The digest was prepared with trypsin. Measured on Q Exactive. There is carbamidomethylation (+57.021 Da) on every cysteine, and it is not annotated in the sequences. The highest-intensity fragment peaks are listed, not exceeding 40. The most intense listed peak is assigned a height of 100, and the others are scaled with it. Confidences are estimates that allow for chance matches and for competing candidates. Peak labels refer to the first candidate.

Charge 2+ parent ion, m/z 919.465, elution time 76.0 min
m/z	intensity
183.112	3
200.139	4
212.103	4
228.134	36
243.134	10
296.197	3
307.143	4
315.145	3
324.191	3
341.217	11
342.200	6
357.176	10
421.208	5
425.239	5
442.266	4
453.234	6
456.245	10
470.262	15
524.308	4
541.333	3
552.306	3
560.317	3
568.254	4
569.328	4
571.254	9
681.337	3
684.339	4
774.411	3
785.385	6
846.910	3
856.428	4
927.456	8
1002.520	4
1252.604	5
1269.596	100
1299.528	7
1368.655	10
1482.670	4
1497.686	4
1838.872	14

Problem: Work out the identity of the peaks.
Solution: 307.14 = y2, 571.25 = y4, 684.34 = y5, 785.39 = y6, 856.43 = y7, 927.46 = y8, 1269.60 = y11, 1368.66 = y12, 228.13 = b2, 341.22 = b3, 470.26 = b4, 569.33 = b5, 324.19 = b3-NH3, 453.23 = b4-NH3, 552.31 = b5-NH3, 200.14 = a2, 442.27 = a4, 541.33 = a5, 212.10 = internal PN, 243.13 = internal LE, 342.20 = internal LEV, 357.18 = internal NLE, 456.25 = internal NLEV

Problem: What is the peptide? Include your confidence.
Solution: {"LNLEVPNMAATITYCK": "99%"}
Further peaks fit a co-eluting peptide: FPIDDSYDIVDSAGVAR [z=2] - 560.32 = y6, 774.41 = y8, 1002.52 = y10, 1482.67 = y14